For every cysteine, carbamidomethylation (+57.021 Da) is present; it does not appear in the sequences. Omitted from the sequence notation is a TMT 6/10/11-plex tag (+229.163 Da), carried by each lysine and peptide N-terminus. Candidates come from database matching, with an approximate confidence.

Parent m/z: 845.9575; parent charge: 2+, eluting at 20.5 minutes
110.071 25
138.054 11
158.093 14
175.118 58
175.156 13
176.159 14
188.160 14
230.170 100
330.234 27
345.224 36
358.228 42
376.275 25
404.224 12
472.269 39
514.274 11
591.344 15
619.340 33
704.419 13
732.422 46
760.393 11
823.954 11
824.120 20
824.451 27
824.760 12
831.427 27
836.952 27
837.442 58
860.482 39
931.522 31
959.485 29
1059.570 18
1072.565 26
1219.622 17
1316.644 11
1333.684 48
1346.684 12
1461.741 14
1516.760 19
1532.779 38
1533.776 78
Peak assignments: 230.170 intact tag, 837.442 parent-17^2, 175.118 y1, 1333.684 y12, 732.422 b4, 358.228 b1, 860.482 b5, 472.269 b2, 345.224 y3, 619.340 b3, 931.522 b6, 959.485 y9, 330.234 a1, 831.427 y8, 836.952 parent-18^2, 1072.565 y10, 1059.570 b7, 591.344 a3, 158.093 y1-17, 1346.684 b10, 1316.644 y12-17, 760.393 y7
Call: QNFLQAQTGEGLR [0.99]
Mods: only the fixed ones
Precursor error: +0.2 ppm
Source protein: Tyrosine-protein phosphatase non-receptor type 23 (PTPN23, A0A8V1ADX0)
Residues: 1223-1235
Organism: Gallus gallus
Stretches of unproven order: T8-E10, G11-L12

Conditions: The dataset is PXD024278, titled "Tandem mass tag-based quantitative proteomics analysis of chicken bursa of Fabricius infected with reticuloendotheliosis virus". The sample comes from Gallus gallus. Experimental condition: strain: specific-pathogen-free chicken; material: bursa of Fabricius; fraction: 5. For digestion, trypsin was used. Setup: Q Exactive Plus, HCD.